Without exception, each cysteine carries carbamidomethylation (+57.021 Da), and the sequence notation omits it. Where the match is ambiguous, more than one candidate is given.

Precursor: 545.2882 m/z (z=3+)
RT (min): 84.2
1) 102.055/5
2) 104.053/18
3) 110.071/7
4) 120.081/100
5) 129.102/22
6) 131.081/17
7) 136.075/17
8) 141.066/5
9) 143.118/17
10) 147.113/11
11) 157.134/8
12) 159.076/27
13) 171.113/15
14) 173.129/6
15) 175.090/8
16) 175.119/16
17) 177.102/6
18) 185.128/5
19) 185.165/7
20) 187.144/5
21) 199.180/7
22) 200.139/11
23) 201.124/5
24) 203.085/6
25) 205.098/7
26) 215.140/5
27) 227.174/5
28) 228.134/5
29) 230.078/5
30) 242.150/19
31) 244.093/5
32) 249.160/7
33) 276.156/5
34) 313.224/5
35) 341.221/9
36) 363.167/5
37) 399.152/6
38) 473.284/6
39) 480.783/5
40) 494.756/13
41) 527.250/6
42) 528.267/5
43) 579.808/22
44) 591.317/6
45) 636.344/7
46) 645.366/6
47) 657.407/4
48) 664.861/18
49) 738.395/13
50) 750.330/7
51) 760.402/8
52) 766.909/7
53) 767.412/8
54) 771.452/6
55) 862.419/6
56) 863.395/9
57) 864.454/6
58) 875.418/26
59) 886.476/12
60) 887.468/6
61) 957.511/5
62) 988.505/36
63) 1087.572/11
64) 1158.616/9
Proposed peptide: TGFGLAVLDDNKVER
Probability: 99%
Could also be: none close
PTMs: none | Molecular formula: C71H116N20O24 | Calculated monoisotopic mass: 1632.8471 Da | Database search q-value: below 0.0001 | Order not fixed by the main ion series: N11-E14
Peaks accounted for: 175.119 y1, 645.366 y5, 760.402 y6, 875.418 y7, 988.505 y8, 494.756 y8++, 1087.572 y9, 1158.616 y10, 579.808 y10++, 636.344 y11++, 664.861 y12++, 738.395 y13++, 766.909 y14++, 159.076 b2, 363.167 b4, 141.066 b2-H2O, 131.081 a2, 143.118 int. GL-CO, 157.134 int. LA-CO, 171.113 int. GL, 177.102 int. GF-CO, 185.128 int. LA, 205.098 int. GF, 230.078 int. DN, 242.150 int. GLA, 102.055 E immonium, 120.081 F immonium, 767.412 y14++ M+1

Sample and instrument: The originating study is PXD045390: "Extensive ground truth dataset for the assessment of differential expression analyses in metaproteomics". Digestion protease: trypsin. The mass spectrometer used was Orbitrap Exploris 480, with HCD as the fragmentation method.